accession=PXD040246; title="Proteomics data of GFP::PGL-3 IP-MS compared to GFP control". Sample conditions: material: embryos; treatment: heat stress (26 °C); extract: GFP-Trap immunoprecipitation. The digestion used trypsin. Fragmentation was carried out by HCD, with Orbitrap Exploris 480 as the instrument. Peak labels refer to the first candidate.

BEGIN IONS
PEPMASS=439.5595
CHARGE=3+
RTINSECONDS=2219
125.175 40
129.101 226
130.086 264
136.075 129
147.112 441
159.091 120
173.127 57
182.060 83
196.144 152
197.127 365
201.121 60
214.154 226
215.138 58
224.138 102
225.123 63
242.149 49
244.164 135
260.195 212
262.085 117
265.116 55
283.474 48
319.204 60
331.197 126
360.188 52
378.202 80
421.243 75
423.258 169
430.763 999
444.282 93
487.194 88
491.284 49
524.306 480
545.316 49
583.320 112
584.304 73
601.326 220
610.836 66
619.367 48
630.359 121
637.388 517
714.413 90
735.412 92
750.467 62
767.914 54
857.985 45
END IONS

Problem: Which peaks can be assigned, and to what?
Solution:
147.11: y1
244.16: y2
331.20: y3
444.28: y4
630.36: y5
262.09: b2
487.19: b4
129.10: y1-H2O
130.09: y1-NH3
159.09: W immonium

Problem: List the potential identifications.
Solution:
- M[+15.9949]NPQVTWISPK: 99%

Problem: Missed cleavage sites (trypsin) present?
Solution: Zero.

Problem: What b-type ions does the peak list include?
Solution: b2 and b4.

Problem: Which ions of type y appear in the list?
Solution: y1, y2, y3, y4 and y5.

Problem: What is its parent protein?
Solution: Disorganized muscle protein 1 (dim-1, Q18066), residues 559 to 569.